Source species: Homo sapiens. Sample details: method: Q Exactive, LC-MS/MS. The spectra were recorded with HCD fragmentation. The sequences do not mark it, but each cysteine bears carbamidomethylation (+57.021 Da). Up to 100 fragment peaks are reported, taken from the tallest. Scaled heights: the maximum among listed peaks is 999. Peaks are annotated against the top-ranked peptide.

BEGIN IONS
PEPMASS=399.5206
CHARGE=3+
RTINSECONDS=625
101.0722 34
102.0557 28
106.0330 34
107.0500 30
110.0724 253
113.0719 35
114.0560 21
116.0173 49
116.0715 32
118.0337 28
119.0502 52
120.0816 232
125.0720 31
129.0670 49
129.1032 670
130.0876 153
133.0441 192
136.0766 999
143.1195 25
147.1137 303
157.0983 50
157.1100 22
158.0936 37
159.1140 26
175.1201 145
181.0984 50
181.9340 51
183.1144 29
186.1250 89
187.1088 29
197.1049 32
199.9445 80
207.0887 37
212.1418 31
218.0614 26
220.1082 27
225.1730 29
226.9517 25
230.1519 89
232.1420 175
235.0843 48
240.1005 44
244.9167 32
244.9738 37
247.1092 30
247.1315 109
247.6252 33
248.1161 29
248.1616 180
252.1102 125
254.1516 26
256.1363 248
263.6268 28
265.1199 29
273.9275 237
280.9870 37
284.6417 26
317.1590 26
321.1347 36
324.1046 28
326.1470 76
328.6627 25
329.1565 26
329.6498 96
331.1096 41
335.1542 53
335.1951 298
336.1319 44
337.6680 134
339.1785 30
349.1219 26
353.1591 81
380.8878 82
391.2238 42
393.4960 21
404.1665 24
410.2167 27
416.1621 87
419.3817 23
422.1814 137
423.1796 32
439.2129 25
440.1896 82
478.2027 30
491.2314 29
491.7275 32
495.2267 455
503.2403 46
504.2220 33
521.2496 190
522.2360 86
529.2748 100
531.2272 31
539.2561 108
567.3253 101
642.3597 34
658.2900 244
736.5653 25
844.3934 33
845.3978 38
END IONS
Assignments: imm H 110.07, y2-NH3²⁺ 116.07, y1-H2O 129.10, y1-NH3 130.09, imm C(cam) 133.04, imm Y 136.08, y1 147.11, internal SV-CO 159.11, internal SV 187.11, y2-H2O 230.15, y4²⁺ 248.12, y2 248.16, internal NH 252.11, y5-NH3²⁺ 321.13, internal YC 324.10, y5²⁺ 329.65, internal CST-H2O 331.11, y3 335.20, b3-NH3 336.13, internal CST 349.12, b3 353.16, b4-H2O 422.18, b4 440.19, y4-NH3 478.20, y8²⁺ 491.23, y4 495.23, b5-H2O 521.25, b5-NH3 522.24, b5 539.26, y5 658.29, y7 844.39
Plausible peptides:
1. TNHSVYCSTK (almost certain)
Mods: only the fixed ones
Monoisotopic mass: 1195.5292 Da
Mass error: +9.0 ppm
Explained intensity: 58%
Observed mass: 1195.540 Da